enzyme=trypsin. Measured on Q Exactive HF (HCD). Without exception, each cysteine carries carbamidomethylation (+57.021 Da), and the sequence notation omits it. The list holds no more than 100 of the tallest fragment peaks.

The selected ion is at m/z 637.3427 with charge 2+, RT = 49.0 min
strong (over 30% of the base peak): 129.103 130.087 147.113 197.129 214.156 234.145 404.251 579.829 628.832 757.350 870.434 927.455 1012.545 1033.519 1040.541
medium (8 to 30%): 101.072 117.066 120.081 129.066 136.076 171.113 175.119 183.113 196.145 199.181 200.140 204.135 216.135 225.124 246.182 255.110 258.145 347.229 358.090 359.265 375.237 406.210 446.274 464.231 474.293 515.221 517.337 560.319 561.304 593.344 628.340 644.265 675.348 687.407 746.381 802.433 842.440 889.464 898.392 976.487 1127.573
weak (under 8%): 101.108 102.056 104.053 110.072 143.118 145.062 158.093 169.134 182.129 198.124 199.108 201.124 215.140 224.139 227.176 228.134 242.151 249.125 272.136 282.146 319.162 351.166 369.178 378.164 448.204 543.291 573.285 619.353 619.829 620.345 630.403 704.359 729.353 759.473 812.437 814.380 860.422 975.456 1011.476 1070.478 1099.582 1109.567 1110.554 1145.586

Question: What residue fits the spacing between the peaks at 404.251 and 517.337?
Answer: A gap of 113.086 fits leucine or isoleucine (L/I), residue mass 113.084.

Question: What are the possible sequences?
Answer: DRQDELIGLSK - 0.99

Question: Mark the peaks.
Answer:
- 101.072: Q immonium
- 101.108: K immonium
- 102.056: E immonium
- 129.103: y1-H2O
- 130.087: y1-NH3
- 143.118: internal IG-CO
- 147.113: y1
- 171.113: internal IG
- 183.113: internal LS-H2O
- 199.181: internal LI-CO
- 201.124: internal LS
- 216.135: y2-H2O
- 227.176: internal LI
- 234.145: y2
- 255.110: b2-NH3
- 258.145: internal GLS
- 272.136: b2
- 347.229: y3
- 404.251: y4
- 464.231: b8^2
- 515.221: b4
- 517.337: y5
- 579.829: y10^2
- 628.340: prec-H2O^2
- 628.832: prec-NH3^2
- 644.265: b5
- 729.353: a6
- 757.350: b6
- 842.440: a7
- 870.434: b7
- 927.455: b8
- 1012.545: a9
- 1040.541: b9
- 1099.582: a10
- 1109.567: b10-H2O
- 1110.554: b10-NH3
- 1127.573: b10

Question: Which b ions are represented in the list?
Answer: b2, b4, b5, b6, b7, b8, b9 and b10.

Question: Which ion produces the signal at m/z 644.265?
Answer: That peak, m/z 644.265, is b5: the first 5 residues (DRQDE), charge 1+.

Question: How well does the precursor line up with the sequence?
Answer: The theoretical value, m/z 637.3410, yields a relative error of +2.7 ppm.

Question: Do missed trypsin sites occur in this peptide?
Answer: Yes, 1; the enzyme did not cut after R2.